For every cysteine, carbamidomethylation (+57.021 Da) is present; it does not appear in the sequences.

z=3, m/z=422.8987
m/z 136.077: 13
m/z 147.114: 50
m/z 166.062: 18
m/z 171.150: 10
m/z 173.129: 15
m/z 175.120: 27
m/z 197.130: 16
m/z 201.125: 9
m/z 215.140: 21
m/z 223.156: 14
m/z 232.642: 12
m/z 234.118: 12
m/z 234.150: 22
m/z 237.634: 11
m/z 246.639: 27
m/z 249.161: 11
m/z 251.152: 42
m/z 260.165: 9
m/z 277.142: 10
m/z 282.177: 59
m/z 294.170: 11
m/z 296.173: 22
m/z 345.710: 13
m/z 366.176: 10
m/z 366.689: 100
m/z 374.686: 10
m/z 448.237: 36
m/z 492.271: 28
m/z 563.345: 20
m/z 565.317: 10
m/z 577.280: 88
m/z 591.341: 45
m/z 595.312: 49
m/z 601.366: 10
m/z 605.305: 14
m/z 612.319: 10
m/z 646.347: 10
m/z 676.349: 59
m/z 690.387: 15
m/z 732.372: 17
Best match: HRPTVVECLR - 99%
Molecular formula: C53H91N19O15S; Precursor mass error: +6.3 ppm; Matched intensity: 41%; Bonds covered: 7 of 9; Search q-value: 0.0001; Protein match: AP-1 complex subunit gamma-like 2 (AP1G2, O75843); Position in protein: 347-356; Protein's organism: Homo sapiens; Measured neutral mass: 1265.674 Da; Residues whose order the peaks leave open: P3-T4, C8-L9
Peak identities: y1 at 175.120, b4-H2O^2 at 237.634, b4^2 at 246.639, b2-NH3 at 277.142, b2 at 294.170, b5^2 at 296.173, b6^2 at 345.710, y3 at 448.237, b4 at 492.271, a5 at 563.345, y9^2 at 565.317, y4 at 577.280, b5 at 591.341, y5 at 676.349

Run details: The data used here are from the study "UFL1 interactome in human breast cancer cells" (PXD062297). Sample source (organism): Homo sapiens. Sample conditions: strain: MDA-MB-231; material: cells; genotype: stable expression of Flag-UFL1; treatment: MG132; anti-Flag pull-down of Flag-UFL1; time: 6 h MG132; extract: anti-Flag immunoprecipitate, in-gel tryptic digest. Enzyme used for proteolysis: trypsin. Measured on Q Exactive (HCD).